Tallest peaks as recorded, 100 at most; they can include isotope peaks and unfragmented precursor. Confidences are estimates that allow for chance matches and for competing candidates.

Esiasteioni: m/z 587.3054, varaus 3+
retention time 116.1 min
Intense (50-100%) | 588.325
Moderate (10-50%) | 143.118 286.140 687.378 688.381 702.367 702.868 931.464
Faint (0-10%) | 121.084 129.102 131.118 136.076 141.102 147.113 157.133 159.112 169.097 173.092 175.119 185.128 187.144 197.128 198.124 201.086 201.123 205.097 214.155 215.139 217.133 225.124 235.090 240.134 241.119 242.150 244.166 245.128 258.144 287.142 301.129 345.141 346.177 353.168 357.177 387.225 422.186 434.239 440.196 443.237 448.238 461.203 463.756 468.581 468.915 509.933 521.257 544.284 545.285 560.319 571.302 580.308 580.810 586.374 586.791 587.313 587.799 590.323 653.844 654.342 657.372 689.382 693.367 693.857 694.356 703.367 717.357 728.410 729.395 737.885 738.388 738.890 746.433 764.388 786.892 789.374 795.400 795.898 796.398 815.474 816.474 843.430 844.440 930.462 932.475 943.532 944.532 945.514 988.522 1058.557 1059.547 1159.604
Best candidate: [+57.0215]-LDAPFTDQKPGTSGLR
ID confidence: 80%
Alternatives: none of these [20%]
Observed mass: 1758.894 Da
Fragment ions:
internal AP-CO	141.10
a1+	143.12
internal AP	169.10
y1+	175.12
internal PF-CO	217.13
internal PF	245.13
a2+	258.14
b2+	286.14
b2+ iso1	287.14
internal TDQ	345.14
internal PFT	346.18
b3+	357.18
internal PFTD	461.20
y9-NH3++	463.76
y13+++	468.58
y13+++ iso1	468.92
y11-H2O++	571.30
y11++	580.31
y11++ iso1	580.81
y6+	590.32
y12++	653.84
y12++ iso1	654.34
y7+	687.38
y7+ iso1	688.38
y7+ iso2	689.38
y13-H2O++	693.37
y13-NH3++	693.86
y13-NH3++ iso1	694.36
y13++	702.37
y13++ iso1	702.87
y13++ iso2	703.37
internal PFTDQK	717.36
y14++	737.89
y14++ iso1	738.39
y14++ iso2	738.89
y15-NH3++	786.89
y15++	795.40
y15++ iso1	795.90
y15++ iso2	796.40
y8+	815.47
y8+ iso1	816.47
y9+	943.53
y9+ iso1	944.53
y10+	1058.56
y11+	1159.60

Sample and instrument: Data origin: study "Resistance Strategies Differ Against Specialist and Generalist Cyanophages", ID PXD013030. Sample conditions: organism: Synechococcus; treatment: cyanophage infection. The sample was digested using trypsin. MS instrument: Q Exactive | fragmentation: HCD.